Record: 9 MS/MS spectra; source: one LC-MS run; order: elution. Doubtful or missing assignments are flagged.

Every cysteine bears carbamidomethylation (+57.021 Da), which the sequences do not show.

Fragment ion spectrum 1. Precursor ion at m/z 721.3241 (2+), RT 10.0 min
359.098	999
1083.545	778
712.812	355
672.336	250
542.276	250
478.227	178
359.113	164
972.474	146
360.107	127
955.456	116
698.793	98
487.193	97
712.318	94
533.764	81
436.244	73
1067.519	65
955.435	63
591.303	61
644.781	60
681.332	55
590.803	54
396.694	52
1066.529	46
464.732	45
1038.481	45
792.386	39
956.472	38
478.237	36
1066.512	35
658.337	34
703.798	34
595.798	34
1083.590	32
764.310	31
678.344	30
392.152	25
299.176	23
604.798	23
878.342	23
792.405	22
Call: YIWDGESNCGIK (prob. 0.40); alternatively another sequence or form (prob. 0.60)
Fragment ions: {"precursor-NH3²⁺": 712.812, "precursor-H2O²⁺": 712.318, "y5": 591.303, "b6": 764.310}

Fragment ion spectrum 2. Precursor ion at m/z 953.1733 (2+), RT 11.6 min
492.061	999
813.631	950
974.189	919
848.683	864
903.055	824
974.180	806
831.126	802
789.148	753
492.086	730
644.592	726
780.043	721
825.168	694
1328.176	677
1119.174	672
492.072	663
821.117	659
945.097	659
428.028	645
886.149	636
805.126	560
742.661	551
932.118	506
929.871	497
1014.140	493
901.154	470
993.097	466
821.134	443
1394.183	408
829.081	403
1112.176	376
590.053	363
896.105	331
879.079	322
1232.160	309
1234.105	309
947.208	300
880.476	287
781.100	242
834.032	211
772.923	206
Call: no reliable match

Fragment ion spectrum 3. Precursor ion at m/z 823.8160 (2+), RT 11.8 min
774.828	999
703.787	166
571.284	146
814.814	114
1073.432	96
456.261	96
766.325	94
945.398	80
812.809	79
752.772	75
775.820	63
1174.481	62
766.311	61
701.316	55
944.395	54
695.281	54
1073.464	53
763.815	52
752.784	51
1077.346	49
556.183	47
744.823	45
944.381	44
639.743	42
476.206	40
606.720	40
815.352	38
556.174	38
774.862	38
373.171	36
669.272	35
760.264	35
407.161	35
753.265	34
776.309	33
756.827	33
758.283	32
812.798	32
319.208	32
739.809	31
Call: KY[+79.9663]WNDCEPPDSR (prob. 0.35); alternatively another sequence or form (prob. 0.65)
Fragment ions: {"precursor-H3PO4²⁺": 774.828, "y5": 571.284, "precursor-H2O²⁺": 814.814}

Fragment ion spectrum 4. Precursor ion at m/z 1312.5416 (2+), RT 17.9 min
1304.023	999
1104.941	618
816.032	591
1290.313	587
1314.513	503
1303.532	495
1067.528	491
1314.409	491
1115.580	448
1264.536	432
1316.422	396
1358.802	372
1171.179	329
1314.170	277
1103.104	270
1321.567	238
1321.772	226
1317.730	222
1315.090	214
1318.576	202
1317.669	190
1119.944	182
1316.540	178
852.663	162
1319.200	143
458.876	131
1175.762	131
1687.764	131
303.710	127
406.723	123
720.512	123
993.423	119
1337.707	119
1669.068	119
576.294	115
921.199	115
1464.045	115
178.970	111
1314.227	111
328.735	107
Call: not identified

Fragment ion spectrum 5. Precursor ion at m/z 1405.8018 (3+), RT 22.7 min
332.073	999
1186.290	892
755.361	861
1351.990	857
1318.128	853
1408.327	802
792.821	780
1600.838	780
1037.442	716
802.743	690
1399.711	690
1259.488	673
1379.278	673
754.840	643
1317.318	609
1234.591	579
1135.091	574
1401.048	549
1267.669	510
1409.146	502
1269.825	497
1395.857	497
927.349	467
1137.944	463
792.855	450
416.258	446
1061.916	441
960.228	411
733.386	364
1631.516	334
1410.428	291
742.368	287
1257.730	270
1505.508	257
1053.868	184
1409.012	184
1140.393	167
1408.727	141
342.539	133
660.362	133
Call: no reliable match

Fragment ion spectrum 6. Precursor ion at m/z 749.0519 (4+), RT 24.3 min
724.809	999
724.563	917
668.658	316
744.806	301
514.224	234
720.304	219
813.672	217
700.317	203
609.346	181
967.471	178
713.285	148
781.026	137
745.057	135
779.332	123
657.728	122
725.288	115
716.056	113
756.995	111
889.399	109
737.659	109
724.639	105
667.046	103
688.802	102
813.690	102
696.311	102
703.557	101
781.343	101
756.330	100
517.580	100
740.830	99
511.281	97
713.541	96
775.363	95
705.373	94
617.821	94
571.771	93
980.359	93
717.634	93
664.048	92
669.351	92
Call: no reliable match

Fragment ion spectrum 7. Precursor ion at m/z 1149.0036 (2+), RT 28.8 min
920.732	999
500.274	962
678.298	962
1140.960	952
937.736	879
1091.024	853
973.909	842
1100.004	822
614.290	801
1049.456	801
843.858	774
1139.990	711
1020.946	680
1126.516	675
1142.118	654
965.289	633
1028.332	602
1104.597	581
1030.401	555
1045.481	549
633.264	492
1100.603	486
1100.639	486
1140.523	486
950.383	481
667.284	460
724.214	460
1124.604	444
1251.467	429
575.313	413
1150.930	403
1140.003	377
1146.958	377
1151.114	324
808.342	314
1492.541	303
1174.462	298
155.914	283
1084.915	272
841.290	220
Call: none found

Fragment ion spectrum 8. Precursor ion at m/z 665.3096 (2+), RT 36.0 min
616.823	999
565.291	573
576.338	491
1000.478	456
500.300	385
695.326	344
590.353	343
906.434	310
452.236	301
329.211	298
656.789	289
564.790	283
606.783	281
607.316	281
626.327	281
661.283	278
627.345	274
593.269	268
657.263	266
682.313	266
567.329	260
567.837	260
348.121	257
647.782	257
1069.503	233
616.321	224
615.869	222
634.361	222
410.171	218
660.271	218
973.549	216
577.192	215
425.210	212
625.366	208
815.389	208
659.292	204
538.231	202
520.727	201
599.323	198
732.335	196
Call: FRLT[+79.9663]PPS[+79.9663]PVR (prob. 0.70); alternatively another sequence or form (prob. 0.30)
Fragment ions: {"b4-H3PO4": 500.300, "b5": 695.326, "precursor-NH3²⁺": 656.789, "precursor-H3PO4²⁺": 616.321, "y6-H3PO4": 634.361, "y7-H3PO4": 815.389, "y4": 538.231, "y6": 732.335}

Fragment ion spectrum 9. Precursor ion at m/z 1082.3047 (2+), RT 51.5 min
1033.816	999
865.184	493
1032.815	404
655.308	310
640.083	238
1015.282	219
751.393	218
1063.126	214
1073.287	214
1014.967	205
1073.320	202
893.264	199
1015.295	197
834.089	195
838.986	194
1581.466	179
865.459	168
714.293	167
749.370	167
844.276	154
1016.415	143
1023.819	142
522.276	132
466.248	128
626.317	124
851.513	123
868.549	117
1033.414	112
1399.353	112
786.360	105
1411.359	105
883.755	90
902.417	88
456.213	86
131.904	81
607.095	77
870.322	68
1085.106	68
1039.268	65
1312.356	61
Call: unidentified

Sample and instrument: Species sampled: Homo sapiens. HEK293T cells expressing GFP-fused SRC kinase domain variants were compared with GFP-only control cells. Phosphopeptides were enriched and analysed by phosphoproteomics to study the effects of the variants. Sample details: strain: HEK293T; material: cell lysate; extract: TiO2 phosphopeptide enrichment. Digestion: trypsin.